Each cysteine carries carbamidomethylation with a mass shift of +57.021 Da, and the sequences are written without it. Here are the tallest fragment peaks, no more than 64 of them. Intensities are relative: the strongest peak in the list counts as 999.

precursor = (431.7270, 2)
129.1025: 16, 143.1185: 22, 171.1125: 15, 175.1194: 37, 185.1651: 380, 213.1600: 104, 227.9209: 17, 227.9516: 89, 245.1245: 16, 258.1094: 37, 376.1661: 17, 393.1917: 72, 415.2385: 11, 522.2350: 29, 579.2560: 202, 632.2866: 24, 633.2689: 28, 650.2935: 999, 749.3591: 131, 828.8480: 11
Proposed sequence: LVAGEMSR (99%)
Modifications: none | Chemical formula: C35H63N11O12S | Error: +1.9 ppm | Cleavages seen: 6 of 7 | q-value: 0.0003 | Protein match: 3-hydroxyacyl-CoA dehydrogenase type-2 (Hsd17b10, G5BAY5) | Position in protein: 131-138 | Observed mass: 861.439 Da | Residues the ladder does not order: M6-S7
Fragment annotation:
| m/z | ion |
|---|---|
| 143.1185 | internal VA-CO |
| 171.1125 | internal VA |
| 175.1194 | y1 |
| 185.1651 | a2 |
| 213.1600 | b2 |
| 245.1245 | y2-NH3 |
| 258.1094 | internal AGE |
| 376.1661 | y3-NH3 |
| 393.1917 | y3 |
| 522.2350 | y4 |
| 579.2560 | y5 |
| 632.2866 | y6-H2O |
| 633.2689 | y6-NH3 |
| 650.2935 | y6 |
| 749.3591 | y7 |

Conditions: Species listed for the study: Mus musculus and Heterocephalus glaber. The sample: extract: in-gel tryptic digest. Proteolysis: trypsin. The instrument was Orbitrap Exploris 480, and the fragmentation method was HCD.